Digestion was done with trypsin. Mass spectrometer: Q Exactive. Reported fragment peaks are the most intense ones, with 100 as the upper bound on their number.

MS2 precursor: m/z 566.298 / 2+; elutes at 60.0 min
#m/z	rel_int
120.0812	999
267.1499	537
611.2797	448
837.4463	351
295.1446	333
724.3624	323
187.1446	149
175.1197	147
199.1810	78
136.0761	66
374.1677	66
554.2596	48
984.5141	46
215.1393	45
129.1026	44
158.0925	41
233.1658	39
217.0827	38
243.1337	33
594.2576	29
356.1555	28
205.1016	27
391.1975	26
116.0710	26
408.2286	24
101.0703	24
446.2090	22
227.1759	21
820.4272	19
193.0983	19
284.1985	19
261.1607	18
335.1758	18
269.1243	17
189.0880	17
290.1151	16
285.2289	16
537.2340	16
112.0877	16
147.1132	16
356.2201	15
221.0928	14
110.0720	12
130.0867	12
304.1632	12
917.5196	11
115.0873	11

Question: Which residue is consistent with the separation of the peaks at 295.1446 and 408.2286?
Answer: Between the peaks lies a gap of 113.0840, matching leucine or isoleucine (L/I), for which the residue mass is 113.0841.

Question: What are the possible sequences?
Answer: {"FFLIGYSER": 0.99}

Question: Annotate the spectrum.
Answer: imm. R-NH3 (112.0877), imm. F (120.0812), imm. Y (136.0761), y_1-NH3 (158.0925), y_1 (175.1197), int(SE-CO) (189.0880), int(GY-CO) (193.0983), int(LI-CO) (199.1810), int(SE) (217.0827), int(GY) (221.0928), int(LI) (227.1759), int(FL-CO) (233.1658), int(FL) (261.1607), a_2 (267.1499), int(LIG) (284.1985), b_2 (295.1446), y_2 (304.1632), y_3-NH3 (374.1677), y_3 (391.1975), b_3 (408.2286), y_4-NH3 (537.2340), y_4 (554.2596), y_5-NH3 (594.2576), y_5 (611.2797), y_6 (724.3624), y_7-NH3 (820.4272), y_7 (837.4463), y_8 (984.5141)